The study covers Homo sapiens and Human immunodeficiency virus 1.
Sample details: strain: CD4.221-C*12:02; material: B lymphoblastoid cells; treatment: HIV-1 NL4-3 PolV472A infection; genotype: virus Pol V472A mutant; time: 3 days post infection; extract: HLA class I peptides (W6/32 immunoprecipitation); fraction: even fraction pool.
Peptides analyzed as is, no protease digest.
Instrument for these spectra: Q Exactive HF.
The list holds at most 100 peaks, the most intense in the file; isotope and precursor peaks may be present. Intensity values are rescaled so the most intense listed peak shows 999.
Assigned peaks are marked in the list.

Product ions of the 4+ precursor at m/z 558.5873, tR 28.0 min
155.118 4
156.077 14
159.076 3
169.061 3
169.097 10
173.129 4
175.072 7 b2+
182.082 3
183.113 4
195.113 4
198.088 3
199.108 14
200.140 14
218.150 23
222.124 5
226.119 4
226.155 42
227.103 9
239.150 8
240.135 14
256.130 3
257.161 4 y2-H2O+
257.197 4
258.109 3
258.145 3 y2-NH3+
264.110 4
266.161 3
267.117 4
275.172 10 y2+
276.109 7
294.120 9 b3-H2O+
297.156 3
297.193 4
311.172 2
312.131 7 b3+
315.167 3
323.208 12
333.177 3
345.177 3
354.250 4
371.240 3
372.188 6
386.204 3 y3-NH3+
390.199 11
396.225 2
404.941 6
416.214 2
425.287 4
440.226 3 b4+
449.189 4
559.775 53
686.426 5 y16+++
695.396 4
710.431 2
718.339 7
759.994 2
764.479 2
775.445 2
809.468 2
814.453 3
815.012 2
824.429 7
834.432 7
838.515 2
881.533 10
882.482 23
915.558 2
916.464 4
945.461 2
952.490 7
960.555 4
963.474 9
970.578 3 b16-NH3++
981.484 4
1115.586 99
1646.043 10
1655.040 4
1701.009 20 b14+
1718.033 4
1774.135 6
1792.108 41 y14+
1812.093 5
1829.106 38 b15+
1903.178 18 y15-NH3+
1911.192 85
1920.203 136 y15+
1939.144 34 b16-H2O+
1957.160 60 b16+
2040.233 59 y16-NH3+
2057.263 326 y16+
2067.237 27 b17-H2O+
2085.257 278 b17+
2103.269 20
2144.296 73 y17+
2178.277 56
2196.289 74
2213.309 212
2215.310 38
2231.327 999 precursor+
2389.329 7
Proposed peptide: SSHKTFRIKRFLAKKQKQ
Assignment confidence: 90%
Other contenders: none
Calculated mass: 2230.3175 Da
Bond coverage: 8 of 17
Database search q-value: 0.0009
From protein: Large ribosomal subunit protein eL39 (RPL39, P62891)
Position in protein: 2-19
Species: Homo sapiens
Precursor neutral mass: 2230.320 Da